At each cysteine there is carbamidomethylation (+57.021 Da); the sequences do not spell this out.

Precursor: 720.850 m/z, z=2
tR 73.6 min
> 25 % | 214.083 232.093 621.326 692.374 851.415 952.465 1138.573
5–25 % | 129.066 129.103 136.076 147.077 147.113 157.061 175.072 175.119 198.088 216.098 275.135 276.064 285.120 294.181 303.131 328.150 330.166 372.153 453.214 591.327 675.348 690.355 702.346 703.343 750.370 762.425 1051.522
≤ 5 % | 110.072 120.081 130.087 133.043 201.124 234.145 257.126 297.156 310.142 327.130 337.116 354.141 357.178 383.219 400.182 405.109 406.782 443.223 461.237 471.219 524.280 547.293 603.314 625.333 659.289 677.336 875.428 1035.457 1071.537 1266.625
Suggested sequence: SSGASVTTQ(deam)PTEFK
ID confidence: near certain
Not ruled out: none found
Mods: deamidation on Q9
Molecular formula: C61H97N15O25
Theoretical neutral mass: 1439.6780 Da
Cleavages seen: 12 of 13
Protein match: Polymerase delta-interacting protein 3 (POLDIP3, Q9BY77)
Observed mass: 1439.685 Da
Interpreted peaks: 120.081 -> Imm-F, 129.066 -> int GA, 129.103 -> y1-H2O, 130.087 -> y1-NH3, 147.077 -> a2, 147.113 -> y1, 157.061 -> b2-H2O, 175.072 -> b2, 198.088 -> int SGA-H2O, 201.124 -> int VT, 214.083 -> b3-H2O, 216.098 -> int SGA, 232.093 -> b3, 275.135 -> a4, 285.120 -> b4-H2O, 294.181 -> y2, 303.131 -> b4, 310.142 -> int TQ(deam)P-H2O, 328.150 -> int TQ(deam)P, 372.153 -> b5-H2O, 471.219 -> b6-H2O, 524.280 -> y4, 603.314 -> y5-H2O, 621.326 -> y5, 677.336 -> y13++, 750.370 -> y6, 851.415 -> y7, 952.465 -> y8, 1051.522 -> y9, 1138.573 -> y10, 1266.625 -> y12

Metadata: The biological material was derived from Homo sapiens. Experimental condition: strain: HEK293T; material: cells; method: Q Exactive, data-dependent MS/MS. Digestion: trypsin. Fragmentation mode: HCD.